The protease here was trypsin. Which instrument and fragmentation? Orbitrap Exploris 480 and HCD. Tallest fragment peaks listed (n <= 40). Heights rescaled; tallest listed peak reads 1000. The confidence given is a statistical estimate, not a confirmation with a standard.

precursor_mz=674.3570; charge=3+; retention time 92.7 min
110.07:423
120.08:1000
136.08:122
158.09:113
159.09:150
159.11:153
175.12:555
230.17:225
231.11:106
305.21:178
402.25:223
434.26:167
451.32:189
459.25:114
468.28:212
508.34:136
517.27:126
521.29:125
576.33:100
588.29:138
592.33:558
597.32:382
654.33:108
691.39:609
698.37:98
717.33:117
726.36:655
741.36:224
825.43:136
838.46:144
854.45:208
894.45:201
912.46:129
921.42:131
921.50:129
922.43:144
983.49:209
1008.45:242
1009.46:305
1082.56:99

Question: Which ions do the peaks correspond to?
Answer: 175.12 [y1 +R], 402.25 [y3 +NI], 517.27 [y4 +D], 654.33 [y5 +H], 741.36 [y6 +S], 854.45 [y7 +L], 983.49 [y8 +E], 1082.56 [y9 +V], 434.26 [b1 +(+304.21)-E], 521.29 [b2 +S], 592.33 [b3 +A], 691.39 [b4 +V], 838.46 [b5 +F], 158.09 [y1-NH3], 921.50 [b6-H2O], 110.07 [imm H], 120.08 [imm F], 305.21 [intact tag]

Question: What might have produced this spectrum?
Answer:
1. (+304.21)-ESAVFTVELSHDNIR - almost certain, 99%
Likely co-fragmented peptide: (+304.21)-YEEVSVSGFEEFHR, charge 3, m/z 673.66; its peaks: 459.25 [y3], 588.29 [y4], 597.32 [b2], 717.33 [y5], 726.36 [b3], 825.43 [b4], 912.46 [b5], 921.42 [y7], 1008.45 [y8]